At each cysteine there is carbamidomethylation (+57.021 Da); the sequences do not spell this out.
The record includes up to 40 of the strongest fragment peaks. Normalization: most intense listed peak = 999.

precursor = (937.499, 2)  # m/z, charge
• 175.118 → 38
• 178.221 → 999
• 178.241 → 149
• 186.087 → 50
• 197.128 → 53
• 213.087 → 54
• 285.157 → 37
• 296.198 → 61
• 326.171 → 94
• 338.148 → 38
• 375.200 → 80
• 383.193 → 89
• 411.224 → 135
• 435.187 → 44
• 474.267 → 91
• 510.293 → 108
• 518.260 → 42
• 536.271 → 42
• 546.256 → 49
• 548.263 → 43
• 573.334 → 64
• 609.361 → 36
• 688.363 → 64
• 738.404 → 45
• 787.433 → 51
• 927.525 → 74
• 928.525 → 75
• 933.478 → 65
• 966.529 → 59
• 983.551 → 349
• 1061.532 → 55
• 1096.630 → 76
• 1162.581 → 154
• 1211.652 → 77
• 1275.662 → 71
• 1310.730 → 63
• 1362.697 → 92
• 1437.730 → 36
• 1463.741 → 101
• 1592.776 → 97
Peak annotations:
ion	m/z
y3 +NNK	375.200
y4 +V	474.267
y5 +V	573.334
y6 +D	688.363
y7 +V	787.433
y9 +PV	983.551
y10 +I	1096.630
y11 +D	1211.652
y12 +V	1310.730
y9-NH3	966.529
b2-H2O	213.087
b3-H2O	326.171
b4-H2O	383.193
b5-H2O	546.256
int. PVV	296.198
int. PVVD	411.224
int. GYVD	435.187
int. PVVDV	510.293
int. PVVDVV	609.361
Proposed peptide: ETLGYVDIPVVDVVNNK, 0.99
Modified residues: none; Molecular formula: C84H136N20O28; Calculated mass: 1872.9833 Da; Matched intensity: 41%; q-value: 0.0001; Measured neutral mass: 1872.983 Da; Residues whose order the peaks leave open: E1-Y5, P9-V10, N15-K17

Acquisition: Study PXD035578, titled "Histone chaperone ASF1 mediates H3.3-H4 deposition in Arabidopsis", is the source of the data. The sample analysed here came from Arabidopsis thaliana. The sample: strain: Col-0; method: IP-MS, 140 min gradient, Orbitrap. Peptides were generated by digestion with trypsin. The fragmentation method was HCD.